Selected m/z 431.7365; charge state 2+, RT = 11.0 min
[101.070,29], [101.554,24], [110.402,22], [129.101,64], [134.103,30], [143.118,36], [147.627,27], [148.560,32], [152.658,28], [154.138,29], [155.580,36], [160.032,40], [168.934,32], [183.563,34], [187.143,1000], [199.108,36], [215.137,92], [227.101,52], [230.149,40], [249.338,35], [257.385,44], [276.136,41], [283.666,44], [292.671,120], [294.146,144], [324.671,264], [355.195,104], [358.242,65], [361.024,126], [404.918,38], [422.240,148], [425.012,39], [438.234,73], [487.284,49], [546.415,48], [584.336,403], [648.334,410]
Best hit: TIPEKM(ox)K
Chance of being right: 75%
Explained peaks: y1-H2O at 129.10 | a2 at 187.14 | int(PE-CO) at 199.11 | b2 at 215.14 | int(PE) at 227.10 | y2-CH4SO at 230.15 | y2-H2O at 276.14 | y5-CH4SO++ at 292.67 | y2 at 294.15 | y5++ at 324.67 | int(PEK) at 355.20 | y3-CH4SO at 358.24 | y3 at 422.24 | y4-CH4SO at 487.28 | y5-CH4SO at 584.34 | y5 at 648.33

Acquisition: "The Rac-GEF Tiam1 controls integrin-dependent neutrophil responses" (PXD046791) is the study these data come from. The sample was obtained from Mus musculus. The study asks how the Rac-GEF Tiam1 controls neutrophil adhesion, migration and effector responses. Proteins binding nucleotide-free GST-Rac1-G15A were pulled down from fMLP-stimulated wild type and Tiam1 knockout mouse neutrophils and identified by mass spectrometry. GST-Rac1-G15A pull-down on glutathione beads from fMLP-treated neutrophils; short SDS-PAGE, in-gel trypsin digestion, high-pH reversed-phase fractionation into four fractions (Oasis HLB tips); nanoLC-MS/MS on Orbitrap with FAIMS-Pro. Recorded for this sample: material: neutrophils; treatment: fMLP; bait GST-Rac1-G15A; extract: GST-Rac1-G15A pull-down, high-pH reversed-phase fractions. The sample was digested using trypsin. Run on Orbitrap Fusion Lumos, fragmented with HCD.